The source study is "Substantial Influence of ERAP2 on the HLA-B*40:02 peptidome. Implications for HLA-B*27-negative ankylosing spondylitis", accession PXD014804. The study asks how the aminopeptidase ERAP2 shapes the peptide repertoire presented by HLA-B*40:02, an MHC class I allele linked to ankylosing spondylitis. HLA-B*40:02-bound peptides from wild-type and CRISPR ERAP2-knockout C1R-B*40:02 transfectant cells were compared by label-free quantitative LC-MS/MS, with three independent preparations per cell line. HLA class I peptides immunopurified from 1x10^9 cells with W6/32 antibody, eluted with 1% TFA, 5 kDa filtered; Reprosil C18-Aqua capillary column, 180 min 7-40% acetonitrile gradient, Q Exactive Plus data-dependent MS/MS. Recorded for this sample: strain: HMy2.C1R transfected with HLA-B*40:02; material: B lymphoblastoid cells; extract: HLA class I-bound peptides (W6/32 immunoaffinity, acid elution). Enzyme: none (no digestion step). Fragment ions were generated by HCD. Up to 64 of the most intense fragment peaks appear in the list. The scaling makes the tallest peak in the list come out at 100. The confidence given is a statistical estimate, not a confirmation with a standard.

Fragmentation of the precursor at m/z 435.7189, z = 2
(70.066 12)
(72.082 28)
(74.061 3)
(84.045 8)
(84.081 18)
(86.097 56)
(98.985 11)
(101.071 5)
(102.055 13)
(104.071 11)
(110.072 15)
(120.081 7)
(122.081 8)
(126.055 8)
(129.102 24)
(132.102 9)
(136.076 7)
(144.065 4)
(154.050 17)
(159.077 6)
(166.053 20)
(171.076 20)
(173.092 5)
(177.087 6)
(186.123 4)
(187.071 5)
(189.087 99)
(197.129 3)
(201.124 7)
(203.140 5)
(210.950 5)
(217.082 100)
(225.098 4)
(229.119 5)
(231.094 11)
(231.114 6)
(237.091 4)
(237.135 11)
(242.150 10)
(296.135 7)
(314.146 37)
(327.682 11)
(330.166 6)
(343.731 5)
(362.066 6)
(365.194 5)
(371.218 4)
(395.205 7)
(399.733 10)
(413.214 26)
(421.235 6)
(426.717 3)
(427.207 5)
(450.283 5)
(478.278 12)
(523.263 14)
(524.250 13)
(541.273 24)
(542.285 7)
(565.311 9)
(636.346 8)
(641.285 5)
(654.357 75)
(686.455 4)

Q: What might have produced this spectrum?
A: SELQVHSA 0.99

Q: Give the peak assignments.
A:
y(2) +SA 177.087
y(3) +H 314.146
y(4) +V 413.214
y(5) +Q 541.273
y(6) +L 654.357
y(6)++ 327.682
b(2) +SE 217.082
b(3) +L 330.166
y(2)-H2O 159.077
y(3)-H2O 296.135
y(4)-H2O 395.205
y(5)-H2O 523.263
y(5)-NH3 524.250
y(6)-H2O 636.346
a(2) 189.087
parent-H2O++ 426.717
parent-NH3++ 427.207
internal-HS 225.098
internal-VH 237.135
internal-LQ 242.150
internal-QVH 365.194
internal-LQVH 478.278
V immonium 72.082
E-H2O immonium 84.045
L/I immonium 86.097
Q immonium 101.071
E immonium 102.055
H immonium 110.072

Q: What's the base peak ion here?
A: m/z 217.082 is assigned as b(2), that is, the first 2 residues (SE), charge 1+.

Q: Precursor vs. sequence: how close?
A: The calculated m/z comes out at 435.7194, for an error of -1.2 ppm.

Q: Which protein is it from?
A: Centrosomal protein of 85 kDa (CEP85, Q6P2H3), residues 361 to 368.